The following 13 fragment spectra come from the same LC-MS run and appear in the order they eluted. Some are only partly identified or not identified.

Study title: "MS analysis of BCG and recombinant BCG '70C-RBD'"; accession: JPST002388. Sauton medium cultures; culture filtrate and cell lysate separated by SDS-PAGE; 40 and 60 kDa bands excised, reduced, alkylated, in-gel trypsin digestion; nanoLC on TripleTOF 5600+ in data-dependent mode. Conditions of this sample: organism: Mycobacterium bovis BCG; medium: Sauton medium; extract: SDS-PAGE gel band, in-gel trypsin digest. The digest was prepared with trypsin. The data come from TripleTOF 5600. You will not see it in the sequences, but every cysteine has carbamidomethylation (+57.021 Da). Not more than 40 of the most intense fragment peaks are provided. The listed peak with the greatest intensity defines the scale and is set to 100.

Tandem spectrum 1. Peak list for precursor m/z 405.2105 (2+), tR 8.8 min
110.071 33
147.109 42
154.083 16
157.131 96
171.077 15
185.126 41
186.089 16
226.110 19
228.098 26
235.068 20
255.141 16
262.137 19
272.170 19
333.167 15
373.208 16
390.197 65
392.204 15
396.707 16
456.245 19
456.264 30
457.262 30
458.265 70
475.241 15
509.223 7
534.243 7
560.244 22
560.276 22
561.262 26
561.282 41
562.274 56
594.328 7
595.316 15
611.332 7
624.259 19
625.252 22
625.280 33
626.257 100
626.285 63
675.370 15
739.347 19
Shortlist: not identified

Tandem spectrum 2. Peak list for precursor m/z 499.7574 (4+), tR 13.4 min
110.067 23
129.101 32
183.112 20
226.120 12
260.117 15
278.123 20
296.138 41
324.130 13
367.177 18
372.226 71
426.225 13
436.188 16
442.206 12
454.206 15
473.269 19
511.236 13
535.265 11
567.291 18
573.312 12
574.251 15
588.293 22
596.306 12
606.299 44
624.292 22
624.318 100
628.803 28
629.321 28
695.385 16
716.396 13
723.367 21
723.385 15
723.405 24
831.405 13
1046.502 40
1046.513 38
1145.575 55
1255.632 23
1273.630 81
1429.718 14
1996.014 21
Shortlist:
1. ASHASLGVQVTNDKDTPGAK (99%)
Chemical formula: C83H138N26O31 | Explained intensity: 74% | Bond coverage: 13 of 19 | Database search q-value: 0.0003
Assignments: [(129.10, "y1-H2O"), (226.12, "internal PGA"), (278.12, "b3-H2O"), (296.14, "b3"), (367.18, "b4"), (372.23, "y4"), (426.23, "b9²⁺"), (436.19, "b5-H2O"), (454.21, "b5"), (473.27, "y5"), (567.29, "b6"), (573.31, "y11²⁺"), (588.29, "y6"), (606.30, "b7-H2O"), (624.32, "b7"), (628.80, "y12-NH3²⁺"), (695.39, "a8"), (716.40, "y7"), (723.39, "b8"), (831.41, "y8"), (1046.51, "y10"), (1145.58, "y11"), (1255.63, "y12-H2O"), (1273.63, "y12"), (1429.72, "y14"), (1996.01, "precursor")]

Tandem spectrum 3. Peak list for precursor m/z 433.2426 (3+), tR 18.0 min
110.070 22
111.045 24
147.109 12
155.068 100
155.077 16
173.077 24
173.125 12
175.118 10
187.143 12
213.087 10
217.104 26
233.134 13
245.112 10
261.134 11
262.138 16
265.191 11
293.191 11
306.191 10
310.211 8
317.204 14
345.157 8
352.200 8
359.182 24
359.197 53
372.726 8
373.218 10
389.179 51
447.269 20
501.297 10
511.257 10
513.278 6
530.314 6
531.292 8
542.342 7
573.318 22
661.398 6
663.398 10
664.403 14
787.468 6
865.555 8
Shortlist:
1. M[+15.9949]LLHTITIPDK (80%)
Assignments: [(110.07, "immonium H"), (147.11, "y1"), (233.13, "a2"), (245.11, "y2-NH3"), (261.13, "b2"), (262.14, "y2"), (310.21, "b3-CH4SO"), (352.20, "internal LHT"), (359.20, "y3"), (447.27, "b4-CH4SO"), (511.26, "b4"), (573.32, "y5"), (661.40, "b6-CH4SO"), (787.47, "y7")]

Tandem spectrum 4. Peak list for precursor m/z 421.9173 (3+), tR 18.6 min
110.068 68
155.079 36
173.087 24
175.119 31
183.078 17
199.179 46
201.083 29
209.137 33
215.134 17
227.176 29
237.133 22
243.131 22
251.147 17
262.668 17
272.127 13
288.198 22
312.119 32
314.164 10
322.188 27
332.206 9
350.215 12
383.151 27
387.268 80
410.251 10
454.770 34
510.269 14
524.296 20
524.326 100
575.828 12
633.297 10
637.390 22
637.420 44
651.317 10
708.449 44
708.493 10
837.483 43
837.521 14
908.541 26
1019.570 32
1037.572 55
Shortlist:
1. LLEAEAIHVIR (99%)
Chemical formula: C57H98N16O16 | Explained intensity: 81% | Bond coverage: 10 of 10 | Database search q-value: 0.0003
Assignments: [(110.07, "immonium H"), (175.12, "y1"), (183.08, "internal EA-H2O"), (199.18, "a2"), (201.08, "internal EA"), (209.14, "internal HV-CO"), (215.13, "internal LE-CO"), (227.18, "b2"), (237.13, "internal HV"), (243.13, "internal LE"), (251.15, "internal IH"), (262.67, "y4²⁺"), (272.13, "internal AEA"), (288.20, "y2"), (322.19, "internal AIH"), (350.22, "internal IHV"), (387.27, "y3"), (410.25, "y7-H2O²⁺"), (454.77, "y8²⁺"), (510.27, "y9-H2O²⁺"), (524.33, "y4"), (575.83, "y10²⁺"), (637.42, "y5"), (708.45, "y6"), (837.48, "y7"), (908.54, "y8"), (1019.57, "y9-H2O"), (1037.57, "y9")]

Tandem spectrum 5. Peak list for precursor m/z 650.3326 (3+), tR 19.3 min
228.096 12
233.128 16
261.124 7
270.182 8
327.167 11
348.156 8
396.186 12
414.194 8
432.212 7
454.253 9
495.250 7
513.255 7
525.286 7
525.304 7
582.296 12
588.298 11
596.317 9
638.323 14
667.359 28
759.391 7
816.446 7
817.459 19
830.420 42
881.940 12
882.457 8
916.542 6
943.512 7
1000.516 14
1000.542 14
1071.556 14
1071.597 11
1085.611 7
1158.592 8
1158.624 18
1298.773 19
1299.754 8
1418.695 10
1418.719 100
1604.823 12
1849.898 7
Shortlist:
1. VSTGSVPYSAGLYAAAHAAR (99%)
Chemical formula: C86H133N25O27 | Explained intensity: 64% | Bond coverage: 14 of 19 | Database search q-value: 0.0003
Assignments: [(233.13, "internal PY-CO"), (261.12, "internal PY"), (327.17, "b4-H2O"), (348.16, "internal PYS"), (414.19, "b5-H2O"), (432.21, "b5"), (454.25, "y4"), (513.26, "b6-H2O"), (525.29, "y5"), (588.30, "y18³⁺"), (596.32, "y6"), (667.36, "y7"), (759.39, "y15²⁺"), (830.42, "y8"), (881.94, "y18²⁺"), (943.51, "y9"), (1000.54, "y10"), (1071.56, "y11"), (1158.59, "y12"), (1418.72, "y14"), (1604.82, "y16"), (1849.90, "y19")]

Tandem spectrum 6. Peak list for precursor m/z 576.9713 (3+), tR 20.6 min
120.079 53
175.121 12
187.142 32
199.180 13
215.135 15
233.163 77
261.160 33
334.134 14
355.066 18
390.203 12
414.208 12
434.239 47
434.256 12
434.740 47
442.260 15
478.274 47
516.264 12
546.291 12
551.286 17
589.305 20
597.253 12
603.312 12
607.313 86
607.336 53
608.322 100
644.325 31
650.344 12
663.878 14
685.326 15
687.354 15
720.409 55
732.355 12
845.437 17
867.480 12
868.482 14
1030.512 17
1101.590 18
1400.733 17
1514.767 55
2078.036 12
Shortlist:
1. TLNIWAANLEANKDR (99%)
Chemical formula: C75H121N23O24 | Explained intensity: 31% | Bond coverage: 10 of 14 | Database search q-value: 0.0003
Assignments: [(175.12, "y1"), (187.14, "a2"), (215.14, "b2"), (414.21, "y7-H2O²⁺"), (442.26, "b4"), (551.29, "y10²⁺"), (603.31, "y5"), (644.33, "y11²⁺"), (720.41, "b13²⁺"), (732.36, "y6"), (845.44, "y7"), (1030.51, "y9"), (1101.59, "y10"), (1400.73, "y12"), (1514.77, "y13")]

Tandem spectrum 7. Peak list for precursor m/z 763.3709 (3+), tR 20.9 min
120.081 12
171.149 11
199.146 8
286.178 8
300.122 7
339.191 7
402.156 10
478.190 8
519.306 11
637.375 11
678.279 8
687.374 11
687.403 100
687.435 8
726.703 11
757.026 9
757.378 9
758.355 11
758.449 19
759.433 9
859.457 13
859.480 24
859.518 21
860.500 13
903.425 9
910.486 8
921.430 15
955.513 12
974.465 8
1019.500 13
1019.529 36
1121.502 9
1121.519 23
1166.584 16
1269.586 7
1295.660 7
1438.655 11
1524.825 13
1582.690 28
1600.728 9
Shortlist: not identified

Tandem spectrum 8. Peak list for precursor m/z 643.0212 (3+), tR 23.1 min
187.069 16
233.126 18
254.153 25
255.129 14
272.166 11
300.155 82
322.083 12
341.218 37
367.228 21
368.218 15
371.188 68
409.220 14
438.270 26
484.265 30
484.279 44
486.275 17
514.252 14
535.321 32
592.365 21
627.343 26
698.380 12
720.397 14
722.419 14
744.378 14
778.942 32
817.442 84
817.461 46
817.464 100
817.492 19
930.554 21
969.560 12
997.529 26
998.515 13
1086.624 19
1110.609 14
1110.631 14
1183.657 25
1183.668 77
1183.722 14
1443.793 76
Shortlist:
1. DALALPYPGVLPQGPPPPK (90%)
Chemical formula: C92H143N21O24 | Explained intensity: 64% | Bond coverage: 12 of 18 | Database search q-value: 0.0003
Assignments: [(187.07, "b2"), (254.15, "internal PGV"), (272.17, "a3"), (300.16, "b3"), (341.22, "y3"), (367.23, "internal PGVL"), (371.19, "b4"), (409.22, "y8²⁺"), (438.27, "y4"), (484.28, "b5"), (535.32, "y5"), (627.34, "internal PYPGVL"), (720.40, "y7"), (722.42, "y14²⁺"), (744.38, "b7"), (778.94, "y15²⁺"), (817.46, "y8"), (930.55, "y9"), (997.53, "b10"), (1086.62, "y11"), (1110.61, "b11"), (1183.67, "y12"), (1443.79, "y14")]

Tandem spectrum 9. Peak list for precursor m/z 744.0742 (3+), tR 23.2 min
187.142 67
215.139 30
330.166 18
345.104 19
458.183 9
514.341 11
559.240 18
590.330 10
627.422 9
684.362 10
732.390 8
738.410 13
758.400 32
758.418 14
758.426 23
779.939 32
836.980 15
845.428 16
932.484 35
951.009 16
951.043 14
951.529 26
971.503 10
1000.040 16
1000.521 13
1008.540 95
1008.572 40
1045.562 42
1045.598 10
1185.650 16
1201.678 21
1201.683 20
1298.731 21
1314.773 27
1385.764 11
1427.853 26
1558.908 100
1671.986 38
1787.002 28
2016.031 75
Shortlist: unknown

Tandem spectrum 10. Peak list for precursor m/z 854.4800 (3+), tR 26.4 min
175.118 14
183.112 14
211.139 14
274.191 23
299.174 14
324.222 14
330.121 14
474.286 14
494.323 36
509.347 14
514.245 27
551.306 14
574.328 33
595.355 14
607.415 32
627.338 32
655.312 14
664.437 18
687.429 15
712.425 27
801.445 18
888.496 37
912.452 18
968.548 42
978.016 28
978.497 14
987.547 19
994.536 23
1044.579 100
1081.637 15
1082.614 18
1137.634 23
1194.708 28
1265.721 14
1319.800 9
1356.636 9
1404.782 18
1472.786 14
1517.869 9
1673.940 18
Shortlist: no reliable match

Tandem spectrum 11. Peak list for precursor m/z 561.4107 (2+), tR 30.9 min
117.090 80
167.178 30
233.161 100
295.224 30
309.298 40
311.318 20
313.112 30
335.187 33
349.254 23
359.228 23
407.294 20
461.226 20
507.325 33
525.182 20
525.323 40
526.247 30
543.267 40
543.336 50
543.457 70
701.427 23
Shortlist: unknown

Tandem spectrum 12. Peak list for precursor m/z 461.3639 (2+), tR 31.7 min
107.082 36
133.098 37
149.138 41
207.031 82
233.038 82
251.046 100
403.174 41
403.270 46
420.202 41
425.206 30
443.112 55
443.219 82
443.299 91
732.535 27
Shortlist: not identified

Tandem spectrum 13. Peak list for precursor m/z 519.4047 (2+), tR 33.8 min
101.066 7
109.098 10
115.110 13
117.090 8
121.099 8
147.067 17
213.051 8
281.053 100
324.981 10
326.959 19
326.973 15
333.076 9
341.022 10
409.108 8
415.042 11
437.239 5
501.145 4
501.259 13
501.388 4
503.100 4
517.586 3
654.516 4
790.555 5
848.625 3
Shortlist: unassigned